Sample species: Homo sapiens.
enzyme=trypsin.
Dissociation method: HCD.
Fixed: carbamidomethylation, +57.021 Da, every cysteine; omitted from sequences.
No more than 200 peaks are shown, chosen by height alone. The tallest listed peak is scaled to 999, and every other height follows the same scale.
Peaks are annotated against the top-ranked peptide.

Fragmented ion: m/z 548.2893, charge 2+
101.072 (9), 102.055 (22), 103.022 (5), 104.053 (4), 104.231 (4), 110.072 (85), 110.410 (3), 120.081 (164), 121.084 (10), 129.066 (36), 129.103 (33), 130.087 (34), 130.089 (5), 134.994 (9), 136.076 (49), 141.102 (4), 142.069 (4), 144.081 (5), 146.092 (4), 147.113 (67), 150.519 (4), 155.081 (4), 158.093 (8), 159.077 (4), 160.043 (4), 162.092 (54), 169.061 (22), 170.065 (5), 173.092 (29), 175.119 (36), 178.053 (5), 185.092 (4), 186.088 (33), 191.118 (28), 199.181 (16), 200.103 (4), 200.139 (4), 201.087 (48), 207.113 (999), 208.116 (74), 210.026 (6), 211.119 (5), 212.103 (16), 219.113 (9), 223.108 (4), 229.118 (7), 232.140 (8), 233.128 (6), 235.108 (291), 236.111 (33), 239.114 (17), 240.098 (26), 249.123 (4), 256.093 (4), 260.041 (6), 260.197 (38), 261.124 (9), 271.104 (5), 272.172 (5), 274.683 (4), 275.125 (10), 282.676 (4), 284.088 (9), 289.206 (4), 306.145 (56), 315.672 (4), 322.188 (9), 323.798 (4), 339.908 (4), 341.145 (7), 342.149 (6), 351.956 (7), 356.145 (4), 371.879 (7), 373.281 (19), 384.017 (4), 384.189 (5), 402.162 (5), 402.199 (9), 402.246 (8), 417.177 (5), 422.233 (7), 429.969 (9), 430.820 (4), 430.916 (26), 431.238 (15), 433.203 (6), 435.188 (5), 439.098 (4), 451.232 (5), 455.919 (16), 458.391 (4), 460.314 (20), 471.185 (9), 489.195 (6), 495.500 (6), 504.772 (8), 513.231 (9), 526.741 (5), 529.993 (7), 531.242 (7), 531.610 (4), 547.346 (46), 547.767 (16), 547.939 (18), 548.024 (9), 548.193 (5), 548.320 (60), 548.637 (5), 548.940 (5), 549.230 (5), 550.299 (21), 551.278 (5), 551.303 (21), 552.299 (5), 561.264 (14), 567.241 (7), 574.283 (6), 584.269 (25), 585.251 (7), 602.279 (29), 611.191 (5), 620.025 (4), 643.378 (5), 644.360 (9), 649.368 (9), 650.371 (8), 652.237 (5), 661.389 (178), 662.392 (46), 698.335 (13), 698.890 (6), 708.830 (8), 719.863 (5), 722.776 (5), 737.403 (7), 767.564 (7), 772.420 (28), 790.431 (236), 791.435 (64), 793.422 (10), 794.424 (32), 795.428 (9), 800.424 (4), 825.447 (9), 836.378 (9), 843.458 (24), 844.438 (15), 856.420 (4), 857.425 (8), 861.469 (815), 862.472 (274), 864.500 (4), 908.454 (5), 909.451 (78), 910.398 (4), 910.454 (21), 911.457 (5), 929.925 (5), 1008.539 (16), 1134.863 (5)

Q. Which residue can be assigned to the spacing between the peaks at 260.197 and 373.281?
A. With a residue mass of 113.084, leucine or isoleucine (L/I) matches the gap of 113.084.

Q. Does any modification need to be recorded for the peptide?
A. None to report.

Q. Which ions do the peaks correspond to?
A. 147.113 = y1, 260.197 = y2, 373.281 = y3, 460.314 = y4, 661.389 = y6, 790.431 = y7, 861.469 = y8, 431.238 = y8++, 1008.539 = y9, 504.772 = y9++, 235.108 = b2, 306.145 = b3, 435.188 = b4, 836.378 = b8, 129.103 = y1-H2O, 130.087 = y1-NH3, 643.378 = y6-H2O, 644.360 = y6-NH3, 772.420 = y7-H2O, 843.458 = y8-H2O, 844.438 = y8-NH3, 422.233 = y8-H2O++, 417.177 = b4-H2O, 207.113 = a2, 173.092 = internal-AE-CO, 191.118 = internal-FA-CO, 201.087 = internal-AE, 219.113 = internal-FA, 402.162 = internal-AENS, 402.199 = internal-NSSL, 102.055 = imm. E, 120.081 = imm. F, 121.084 = imm. F iso1, 208.116 = a2 iso1, 236.111 = b2 iso1, 662.392 = y6 iso1, 791.435 = y7 iso1, 862.472 = y8 iso1

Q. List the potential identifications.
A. SFAENSSLIK - confident

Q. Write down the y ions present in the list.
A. y1, y2, y3, y4, y6, y7, y8 and y9.